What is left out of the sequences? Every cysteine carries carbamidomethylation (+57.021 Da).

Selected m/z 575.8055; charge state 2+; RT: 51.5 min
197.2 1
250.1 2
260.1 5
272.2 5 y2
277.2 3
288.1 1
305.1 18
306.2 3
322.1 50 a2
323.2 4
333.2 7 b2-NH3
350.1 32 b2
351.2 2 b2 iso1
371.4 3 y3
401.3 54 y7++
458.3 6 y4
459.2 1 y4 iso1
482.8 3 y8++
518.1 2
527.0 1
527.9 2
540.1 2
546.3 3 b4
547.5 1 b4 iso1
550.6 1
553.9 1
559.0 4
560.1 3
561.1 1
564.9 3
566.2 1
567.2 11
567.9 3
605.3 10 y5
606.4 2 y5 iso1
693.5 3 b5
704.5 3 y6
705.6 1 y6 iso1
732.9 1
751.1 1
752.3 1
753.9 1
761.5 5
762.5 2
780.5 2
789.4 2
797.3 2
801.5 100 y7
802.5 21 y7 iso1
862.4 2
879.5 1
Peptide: WYPVFSVPR
P(correct): 0.99
Modifications: none
Calculated mass: 1149.5971 Da
Precursor error: -0.6 ppm
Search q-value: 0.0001
Protein match: Uncharacterized protein (Tb10.6k15.2640, Q38AH3)
Location: 79-87
Taxon: Trypanosoma brucei
Measured neutral mass: 1149.596 Da
Stretches of unproven order: P8-R9

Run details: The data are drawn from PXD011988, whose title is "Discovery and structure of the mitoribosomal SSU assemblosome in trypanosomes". Sample from Trypanosoma brucei brucei TREU927. Sample conditions: strain: TREU927; material: affinity-purified mitoribosomal small subunit assembly intermediate. Proteolytic enzyme: trypsin. Instrument used: LTQ Orbitrap Elite. Fragment tolerance: 0.5 m/z.